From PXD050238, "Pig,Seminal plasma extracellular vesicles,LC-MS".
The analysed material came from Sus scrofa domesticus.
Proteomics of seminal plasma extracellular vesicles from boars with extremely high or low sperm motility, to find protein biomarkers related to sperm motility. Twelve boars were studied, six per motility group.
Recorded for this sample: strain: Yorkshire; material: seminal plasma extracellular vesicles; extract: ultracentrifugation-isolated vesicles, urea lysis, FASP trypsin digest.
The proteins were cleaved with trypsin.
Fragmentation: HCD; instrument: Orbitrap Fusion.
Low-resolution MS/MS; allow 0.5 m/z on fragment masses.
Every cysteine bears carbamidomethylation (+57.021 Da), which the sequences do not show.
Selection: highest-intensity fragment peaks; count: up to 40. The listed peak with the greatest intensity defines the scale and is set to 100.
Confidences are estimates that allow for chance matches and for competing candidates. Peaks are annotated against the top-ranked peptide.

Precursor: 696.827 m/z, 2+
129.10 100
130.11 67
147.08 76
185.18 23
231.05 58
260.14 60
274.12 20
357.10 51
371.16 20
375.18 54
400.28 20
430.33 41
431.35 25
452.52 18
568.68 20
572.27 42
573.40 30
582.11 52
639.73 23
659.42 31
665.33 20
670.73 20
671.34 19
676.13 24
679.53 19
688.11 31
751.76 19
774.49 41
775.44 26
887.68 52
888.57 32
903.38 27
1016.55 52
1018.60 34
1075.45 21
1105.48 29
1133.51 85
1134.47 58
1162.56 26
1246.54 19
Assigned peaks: {"147.08": "y1", "260.14": "y2", "659.42": "y5", "774.49": "y6", "887.68": "y7", "1018.60": "y8", "1075.45": "y9", "1162.56": "y10", "582.11": "y10++", "639.73": "y11++", "231.05": "b2", "375.18": "b4", "1133.51": "b10", "1246.54": "b11", "129.10": "y1-H2O", "357.10": "b4-H2O", "1105.48": "a10", "688.11": "precursor-H2O++", "775.44": "y6 M+1", "888.57": "y7 M+1", "1134.47": "b10 M+1"}
Assignment: DN(deam)SGMIDRNELK - 0.99
Calculated monoisotopic mass: 1391.6351 Da
Matched intensity: 65%
Order taken from the database: R8-E10